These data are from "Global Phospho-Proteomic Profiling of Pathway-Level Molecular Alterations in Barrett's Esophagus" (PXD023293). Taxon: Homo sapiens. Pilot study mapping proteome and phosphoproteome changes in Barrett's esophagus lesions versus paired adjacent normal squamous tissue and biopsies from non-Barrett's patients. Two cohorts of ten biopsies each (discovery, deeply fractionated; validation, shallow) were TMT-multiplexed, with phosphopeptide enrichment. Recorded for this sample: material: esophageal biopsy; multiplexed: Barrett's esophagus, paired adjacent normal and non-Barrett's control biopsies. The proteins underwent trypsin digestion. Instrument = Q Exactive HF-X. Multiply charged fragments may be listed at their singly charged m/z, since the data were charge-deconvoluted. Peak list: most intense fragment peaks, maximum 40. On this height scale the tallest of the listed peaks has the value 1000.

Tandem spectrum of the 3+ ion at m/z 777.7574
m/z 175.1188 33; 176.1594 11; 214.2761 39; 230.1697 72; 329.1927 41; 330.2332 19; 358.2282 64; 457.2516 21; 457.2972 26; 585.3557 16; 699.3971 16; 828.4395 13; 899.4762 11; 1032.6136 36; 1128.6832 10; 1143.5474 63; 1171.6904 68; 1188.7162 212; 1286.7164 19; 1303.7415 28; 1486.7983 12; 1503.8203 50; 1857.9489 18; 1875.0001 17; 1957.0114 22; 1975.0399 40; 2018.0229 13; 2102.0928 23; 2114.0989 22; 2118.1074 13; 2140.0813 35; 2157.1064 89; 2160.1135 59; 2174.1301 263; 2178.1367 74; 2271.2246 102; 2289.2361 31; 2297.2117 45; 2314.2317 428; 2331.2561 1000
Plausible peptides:
1. [+229.1629]-QVQNEAEDAK[+229.1629]FRQPGR, near certain, 99%
Intensity explained: 57% | Bonds covered: 11 of 15 | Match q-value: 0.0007 | Protein: Isoform long of Serine protease inhibitor Kazal-type 5 (SPINK5, Q9NQ38-3) | Residues: 918-933 | Observed mass: 2330.250 Da
Annotation: y(1)+ 175.12 | y(3)+ 329.19 | y(4)+ 457.25 | y(8)+ 1188.72 | y(9)+ 1303.74 | y(11)+ 1503.82 | b(1)+ 358.23 | b(2)+ 457.30 | b(3)+ 585.36 | b(4)+ 699.40 | b(5)+ 828.44 | b(6)+ 899.48 | b(8)+ 1143.55 | b(12)+ 1875.00 | y(8)-NH3+ 1171.69 | y(9)-NH3+ 1286.72 | y(11)-NH3+ 1486.80 | y(15)-NH3+ 1957.01 | a(1)+ 330.23 | p+ 2331.26 | whole tag 230.17